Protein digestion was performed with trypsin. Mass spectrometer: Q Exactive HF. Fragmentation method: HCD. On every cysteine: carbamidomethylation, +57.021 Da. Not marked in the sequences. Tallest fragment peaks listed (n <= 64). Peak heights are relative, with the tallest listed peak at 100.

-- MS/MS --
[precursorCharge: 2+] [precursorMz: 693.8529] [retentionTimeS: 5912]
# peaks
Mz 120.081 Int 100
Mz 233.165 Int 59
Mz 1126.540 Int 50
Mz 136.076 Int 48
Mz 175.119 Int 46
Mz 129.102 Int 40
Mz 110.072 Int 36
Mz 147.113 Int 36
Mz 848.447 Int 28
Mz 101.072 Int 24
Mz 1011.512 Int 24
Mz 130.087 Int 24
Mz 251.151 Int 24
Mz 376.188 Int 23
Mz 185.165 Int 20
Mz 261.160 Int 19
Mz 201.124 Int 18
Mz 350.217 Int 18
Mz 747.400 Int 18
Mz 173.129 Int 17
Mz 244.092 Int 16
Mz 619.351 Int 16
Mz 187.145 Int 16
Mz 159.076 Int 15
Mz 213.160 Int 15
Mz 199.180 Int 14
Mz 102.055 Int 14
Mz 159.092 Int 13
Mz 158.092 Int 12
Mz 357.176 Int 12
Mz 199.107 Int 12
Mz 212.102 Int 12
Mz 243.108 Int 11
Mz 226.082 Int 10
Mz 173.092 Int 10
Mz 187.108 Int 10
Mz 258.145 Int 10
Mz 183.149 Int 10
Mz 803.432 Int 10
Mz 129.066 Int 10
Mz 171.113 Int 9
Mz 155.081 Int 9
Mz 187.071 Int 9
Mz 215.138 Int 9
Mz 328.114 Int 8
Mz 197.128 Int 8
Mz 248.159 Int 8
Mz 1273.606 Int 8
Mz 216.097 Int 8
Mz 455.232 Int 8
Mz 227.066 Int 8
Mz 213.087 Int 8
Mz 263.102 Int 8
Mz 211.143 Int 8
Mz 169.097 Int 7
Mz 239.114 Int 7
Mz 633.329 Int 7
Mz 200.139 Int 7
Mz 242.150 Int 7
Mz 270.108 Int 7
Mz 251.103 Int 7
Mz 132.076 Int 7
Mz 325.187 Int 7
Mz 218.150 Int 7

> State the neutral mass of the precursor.
By the relation M = (m/z − 1.00728) × 2, M is 1385.691 Da.

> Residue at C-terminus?
R = arginine.

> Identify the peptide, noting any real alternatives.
{"LFDYTQTETLR": 0.99}

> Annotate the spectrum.
Q immonium 101.07
E immonium 102.06
F immonium 120.08
Y immonium 136.08
y1-17 158.09
y1 175.12
int. TL-28 187.15
int. TL-18 197.13
int. TL 215.14
a2 233.17
b2 261.16
int. FD 263.10
b3 376.19
y6 747.40
y7 848.45
y8 1011.51
y9 1126.54
y10 1273.61

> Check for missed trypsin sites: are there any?
Zero missed sites.

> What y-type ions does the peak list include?
y1, y6, y7, y8, y9 and y10.

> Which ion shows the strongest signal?
m/z 120.081 is labelled F immonium, which refers to the immonium ion of phenylalanine.

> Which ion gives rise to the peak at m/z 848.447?
What appears at m/z 848.447 is y7, namely the last 7 residues (TQTETLR), charge 1+.